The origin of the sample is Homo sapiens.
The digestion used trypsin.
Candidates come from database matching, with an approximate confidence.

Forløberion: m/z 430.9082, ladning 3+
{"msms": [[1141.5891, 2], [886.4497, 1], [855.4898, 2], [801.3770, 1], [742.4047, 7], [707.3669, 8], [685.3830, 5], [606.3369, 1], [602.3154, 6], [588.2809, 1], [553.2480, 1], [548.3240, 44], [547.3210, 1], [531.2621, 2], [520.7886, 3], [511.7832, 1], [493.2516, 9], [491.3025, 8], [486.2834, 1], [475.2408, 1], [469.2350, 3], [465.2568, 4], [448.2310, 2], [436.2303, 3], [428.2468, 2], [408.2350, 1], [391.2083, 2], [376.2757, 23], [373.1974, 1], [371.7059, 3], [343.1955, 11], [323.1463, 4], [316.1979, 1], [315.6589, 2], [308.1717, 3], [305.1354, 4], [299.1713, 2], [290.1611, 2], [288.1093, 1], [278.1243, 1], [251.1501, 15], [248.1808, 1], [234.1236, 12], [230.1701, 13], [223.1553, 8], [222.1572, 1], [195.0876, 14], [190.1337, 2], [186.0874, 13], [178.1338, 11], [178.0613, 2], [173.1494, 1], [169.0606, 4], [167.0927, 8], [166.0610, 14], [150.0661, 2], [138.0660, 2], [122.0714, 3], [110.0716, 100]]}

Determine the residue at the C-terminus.
K = lysine.

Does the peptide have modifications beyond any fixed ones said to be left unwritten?
Yes, the peptide has a TMT 6/10/11-plex tag on K10.

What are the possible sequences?
LHGQLGHGDK(tmt) (high, 99%)

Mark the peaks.
110.0716 H immonium | 167.0927 internal HG-28 | 186.0874 internal GQ | 195.0876 internal HG | 223.1553 a(2) | 230.1701 intact tag | 251.1501 b(2) | 290.1611 b(3)-18 | 299.1713 internal GQL | 308.1717 b(3) | 323.1463 internal HGQ | 343.1955 y(4)^2 | 371.7059 y(5)^2 | 376.2757 y(1) | 408.2350 a(4) | 428.2468 y(6)^2 | 436.2303 b(4) | 491.3025 y(2) | 511.7832 y(8)-18^2 | 520.7886 y(8)^2 | 548.3240 y(3) | 606.3369 b(6) | 685.3830 y(4) | 742.4047 y(5) | 855.4898 y(6)

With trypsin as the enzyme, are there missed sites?
No, none.